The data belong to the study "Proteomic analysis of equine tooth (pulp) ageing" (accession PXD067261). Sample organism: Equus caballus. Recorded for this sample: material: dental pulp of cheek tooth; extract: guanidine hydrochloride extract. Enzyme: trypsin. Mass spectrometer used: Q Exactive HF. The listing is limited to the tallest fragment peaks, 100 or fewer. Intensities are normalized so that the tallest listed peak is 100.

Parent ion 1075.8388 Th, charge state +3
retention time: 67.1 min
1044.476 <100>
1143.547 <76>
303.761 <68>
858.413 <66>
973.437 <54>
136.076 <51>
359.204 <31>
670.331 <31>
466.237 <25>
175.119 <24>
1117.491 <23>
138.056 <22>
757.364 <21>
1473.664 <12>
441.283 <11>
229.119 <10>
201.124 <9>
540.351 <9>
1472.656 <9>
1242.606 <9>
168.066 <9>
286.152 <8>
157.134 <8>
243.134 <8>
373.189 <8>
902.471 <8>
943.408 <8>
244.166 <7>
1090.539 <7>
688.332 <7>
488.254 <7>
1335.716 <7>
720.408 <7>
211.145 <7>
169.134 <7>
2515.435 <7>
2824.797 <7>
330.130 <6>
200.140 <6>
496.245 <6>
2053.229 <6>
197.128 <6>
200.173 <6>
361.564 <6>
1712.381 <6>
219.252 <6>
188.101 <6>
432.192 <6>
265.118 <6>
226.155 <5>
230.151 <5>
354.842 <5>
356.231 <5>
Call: AIKQVYEEEYGSNLEDDVVADTSGFYQR
Probability correct: 0.90
Competing matches: none found
PTMs: none
Cleavages seen: 13 of 27
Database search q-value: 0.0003
Observed mass: 3224.495 Da
Residues the ladder does not order: A1-Q4, Y6-E9, Y10-E15, G24-F25, Y26-Q27
Ions assigned:
1044.476,y9
1143.547,y10
858.413,y7
973.437,y8
136.076,imm. Y
670.331,y5
466.237,y3
175.119,y1
757.364,y6
1473.664,y13 M+1
441.283,b4
540.351,b5
1472.656,y13
1242.606,y11
286.152,y2-NH3
157.134,a2
243.134,int LE
1090.539,b9
330.130,int DDV
356.231,int KQV